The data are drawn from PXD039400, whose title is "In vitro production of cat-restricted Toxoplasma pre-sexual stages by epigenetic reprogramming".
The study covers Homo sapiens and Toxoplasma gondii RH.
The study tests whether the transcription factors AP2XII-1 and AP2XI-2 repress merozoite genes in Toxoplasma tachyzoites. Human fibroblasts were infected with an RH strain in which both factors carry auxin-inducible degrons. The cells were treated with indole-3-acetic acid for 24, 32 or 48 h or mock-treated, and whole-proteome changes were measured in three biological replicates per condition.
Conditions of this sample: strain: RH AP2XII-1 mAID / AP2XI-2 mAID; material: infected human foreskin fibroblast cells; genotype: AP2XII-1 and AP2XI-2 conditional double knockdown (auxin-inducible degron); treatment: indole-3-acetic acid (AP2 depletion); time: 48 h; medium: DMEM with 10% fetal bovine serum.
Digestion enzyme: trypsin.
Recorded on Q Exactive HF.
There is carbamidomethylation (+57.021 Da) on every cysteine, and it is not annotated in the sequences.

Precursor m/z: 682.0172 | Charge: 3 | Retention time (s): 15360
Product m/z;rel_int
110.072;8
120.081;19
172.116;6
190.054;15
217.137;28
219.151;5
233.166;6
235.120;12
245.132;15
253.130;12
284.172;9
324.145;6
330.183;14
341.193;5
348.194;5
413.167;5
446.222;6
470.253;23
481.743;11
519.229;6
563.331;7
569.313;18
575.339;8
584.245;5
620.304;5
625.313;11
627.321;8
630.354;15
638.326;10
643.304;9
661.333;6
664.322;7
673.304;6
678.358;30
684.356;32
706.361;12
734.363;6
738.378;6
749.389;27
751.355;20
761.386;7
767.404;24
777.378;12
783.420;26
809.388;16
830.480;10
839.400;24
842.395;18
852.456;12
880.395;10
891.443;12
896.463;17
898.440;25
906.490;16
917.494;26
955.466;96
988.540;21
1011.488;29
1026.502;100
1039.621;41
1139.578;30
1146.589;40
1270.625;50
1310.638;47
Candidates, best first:
* MLLTAGFGNLAGDVDVWHK (99%)
Modified residues: none
Calculated mass: 2043.0248 Da
Bond coverage: 12 of 18
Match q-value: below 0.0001
Order not fixed by the main ion series: M1-L2, L3-F7, H18-K19
Interpreted peaks: 110.072 (H immonium); 120.081 (F immonium); 217.137 (a2); 245.132 (b2); 284.172 (y2); 324.145 (int. WH); 470.253 (y3); 569.313 (y4); 627.321 (y11++); 684.356 (y5); 783.420 (y6); 891.443 (y17-H2O++); 898.440 (y7); 955.466 (y8); 1026.502 (y9); 1139.578 (y10); 1146.589 (b12); 1310.638 (y12)
Another precursor seems to contribute: GQNDLM[Oxidation]GTAEDFADQFLR, charge 3, m/z 681.98; its peaks: 563.331 (y4); 678.358 (y5); 896.463 (y7); 1011.488 (y8)